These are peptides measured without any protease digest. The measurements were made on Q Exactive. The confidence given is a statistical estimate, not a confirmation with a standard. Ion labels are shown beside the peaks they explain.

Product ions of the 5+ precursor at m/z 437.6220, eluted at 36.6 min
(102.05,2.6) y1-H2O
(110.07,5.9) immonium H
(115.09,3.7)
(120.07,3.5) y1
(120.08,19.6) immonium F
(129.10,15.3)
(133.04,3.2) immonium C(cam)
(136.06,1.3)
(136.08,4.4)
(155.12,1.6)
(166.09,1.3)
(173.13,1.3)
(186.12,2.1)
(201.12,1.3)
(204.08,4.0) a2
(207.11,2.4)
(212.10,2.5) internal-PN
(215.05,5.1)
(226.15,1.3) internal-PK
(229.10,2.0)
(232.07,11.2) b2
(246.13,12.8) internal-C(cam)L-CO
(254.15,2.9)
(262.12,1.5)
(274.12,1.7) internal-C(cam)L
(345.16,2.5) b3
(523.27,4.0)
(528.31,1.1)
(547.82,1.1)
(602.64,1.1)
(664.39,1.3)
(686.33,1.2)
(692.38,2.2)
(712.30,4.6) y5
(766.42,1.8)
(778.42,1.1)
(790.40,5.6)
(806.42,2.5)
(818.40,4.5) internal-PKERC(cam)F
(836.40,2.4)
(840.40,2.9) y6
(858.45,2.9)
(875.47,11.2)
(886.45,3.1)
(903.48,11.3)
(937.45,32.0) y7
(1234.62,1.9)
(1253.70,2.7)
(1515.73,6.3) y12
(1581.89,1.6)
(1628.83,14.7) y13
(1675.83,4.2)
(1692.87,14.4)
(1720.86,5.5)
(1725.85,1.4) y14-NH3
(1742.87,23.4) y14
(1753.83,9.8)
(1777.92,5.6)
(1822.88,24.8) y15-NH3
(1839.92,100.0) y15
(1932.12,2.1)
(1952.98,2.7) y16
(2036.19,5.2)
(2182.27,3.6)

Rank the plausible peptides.
AC(cam)LPNLERVGHPKERC(cam)FT
Confidence: 0.99

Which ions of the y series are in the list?
y1, y5, y6, y7, y12, y13, y14, y15 and y16.

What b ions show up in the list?
b2 and b3.

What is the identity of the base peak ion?
Identity of m/z 1839.92: y15 - the last 15 residues (PNLERVGHPKERCFT), charge 1+.